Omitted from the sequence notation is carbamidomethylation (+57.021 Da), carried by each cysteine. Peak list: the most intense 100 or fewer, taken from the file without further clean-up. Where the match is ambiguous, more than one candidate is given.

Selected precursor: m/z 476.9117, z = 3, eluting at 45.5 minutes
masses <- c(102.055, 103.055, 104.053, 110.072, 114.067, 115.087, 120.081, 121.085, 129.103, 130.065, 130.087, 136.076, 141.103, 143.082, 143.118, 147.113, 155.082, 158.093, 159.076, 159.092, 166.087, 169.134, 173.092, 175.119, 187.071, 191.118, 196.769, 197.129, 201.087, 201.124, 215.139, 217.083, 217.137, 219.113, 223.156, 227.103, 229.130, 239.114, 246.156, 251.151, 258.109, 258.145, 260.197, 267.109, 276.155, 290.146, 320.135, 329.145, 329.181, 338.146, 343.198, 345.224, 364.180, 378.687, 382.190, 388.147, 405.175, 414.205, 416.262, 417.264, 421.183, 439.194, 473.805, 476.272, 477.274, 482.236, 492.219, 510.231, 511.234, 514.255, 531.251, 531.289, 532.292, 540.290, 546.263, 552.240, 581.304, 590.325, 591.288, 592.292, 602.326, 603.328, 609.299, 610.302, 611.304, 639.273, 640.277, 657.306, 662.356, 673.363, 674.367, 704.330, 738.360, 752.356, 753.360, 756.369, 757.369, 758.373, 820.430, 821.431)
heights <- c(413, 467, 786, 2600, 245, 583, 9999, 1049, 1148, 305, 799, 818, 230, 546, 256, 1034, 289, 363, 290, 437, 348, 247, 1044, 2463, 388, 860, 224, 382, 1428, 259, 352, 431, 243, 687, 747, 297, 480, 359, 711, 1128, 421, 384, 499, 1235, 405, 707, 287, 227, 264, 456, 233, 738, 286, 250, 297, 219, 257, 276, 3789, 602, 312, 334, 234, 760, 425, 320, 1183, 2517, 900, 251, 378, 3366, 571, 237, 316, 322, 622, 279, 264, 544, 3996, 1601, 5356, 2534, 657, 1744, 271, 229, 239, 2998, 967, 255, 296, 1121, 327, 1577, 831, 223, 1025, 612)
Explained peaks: 102.055 = immonium E | 110.072 = immonium H | 115.087 = AA-CO internal | 120.081 = immonium F | 121.085 = immonium F 13C | 143.082 = AA internal | 155.082 = AT-H2O internal | 158.093 = y1-NH3 | 159.076 = AD-CO internal | 173.092 = AT internal | 175.119 = y1 | 187.071 = AD internal | 191.118 = FA-CO internal | 201.087 = EA internal | 219.113 = FA internal | 229.130 = y2-NH3 | 239.114 = a2 | 246.156 = y2 | 258.109 = AAD internal | 267.109 = b2 | 320.135 = b3-H2O | 329.145 = AADA internal | 338.146 = b3 | 343.198 = ATAV internal | 345.224 = y3 | 378.687 = b7++ | 405.175 = FAAD internal | 414.205 = b8++ | 416.262 = y4 | 417.264 = y4 13C | 421.183 = b4-H2O | 439.194 = b4 | 482.236 = a5 | 492.219 = b5-H2O | 510.231 = b5 | 511.234 = b5 13C | 531.289 = y5 | 532.292 = y5 13C | 581.304 = a6 | 591.288 = b6-H2O | 592.292 = b12++ | 602.326 = y6 | 603.328 = y6 13C | 609.299 = b6 | 610.302 = b6 13C | 611.304 = b6 13C2 | 673.363 = y7 | 674.367 = y7 13C | 738.360 = b7-H2O | 756.369 = b7 | 757.369 = b7 13C | 758.373 = b7 13C2 | 820.430 = y8 | 821.431 = y8 13C
Suggested sequence: HEATAVFAADAVAR, probability 99%
Modifications: none; Chemical formula: C62H97N19O20; Explained intensity: 76%; Cleavages seen: 12 of 13; Measured neutral mass: 1427.713 Da; Residues whose order the peaks leave open: H1-E2

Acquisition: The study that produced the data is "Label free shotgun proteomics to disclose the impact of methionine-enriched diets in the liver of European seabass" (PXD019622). Origin (species): Dicentrarchus labrax. Sample details: material: liver; time: 85 days of feeding. Protease for the digest: trypsin. What were the spectra measured on? Q Exactive.